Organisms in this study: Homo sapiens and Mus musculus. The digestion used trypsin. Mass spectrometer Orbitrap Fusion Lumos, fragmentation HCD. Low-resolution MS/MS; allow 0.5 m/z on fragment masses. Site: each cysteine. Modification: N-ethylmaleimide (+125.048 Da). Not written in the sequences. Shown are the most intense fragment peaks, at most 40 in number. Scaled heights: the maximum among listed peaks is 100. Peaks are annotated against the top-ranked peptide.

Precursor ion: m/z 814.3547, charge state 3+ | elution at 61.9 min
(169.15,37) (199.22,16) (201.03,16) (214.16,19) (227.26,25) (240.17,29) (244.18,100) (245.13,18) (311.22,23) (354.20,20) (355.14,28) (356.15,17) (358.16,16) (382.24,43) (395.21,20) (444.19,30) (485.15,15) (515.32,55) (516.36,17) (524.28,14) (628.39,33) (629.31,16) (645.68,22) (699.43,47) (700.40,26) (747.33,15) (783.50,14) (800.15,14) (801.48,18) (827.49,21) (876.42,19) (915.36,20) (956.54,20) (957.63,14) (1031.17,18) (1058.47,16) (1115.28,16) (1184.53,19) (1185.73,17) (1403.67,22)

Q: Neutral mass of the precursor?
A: Neutral mass = 3 × (m/z − 1.00728) = 2440.042 Da.

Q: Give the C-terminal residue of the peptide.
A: Lysine, written K.

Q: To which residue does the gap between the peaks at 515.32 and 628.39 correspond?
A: Observed difference: 113.07. Matching residue: leucine or isoleucine (L/I). Residue mass: 113.08.

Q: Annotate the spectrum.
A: y2+ 244.18; y4+ 444.19; y5+ 515.32; y6+ 628.39; y7+ 699.43; y8+ 827.49; y9+ 956.54; y10+ 1184.53; b3+ 214.16; b4+ 311.22; b5+ 382.24; b6++ 240.17; y2-NH3+ 227.26; y3-H2O+ 355.14; a5+ 354.20; y5+ 13C 516.36; y7+ 13C 700.40; y9+ 13C 957.63

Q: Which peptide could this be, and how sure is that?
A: {"AAAPAPEEEM(+15.99)DECEQALAAEPK": "99%"}

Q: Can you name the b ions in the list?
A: b3, b4, b5 and b6.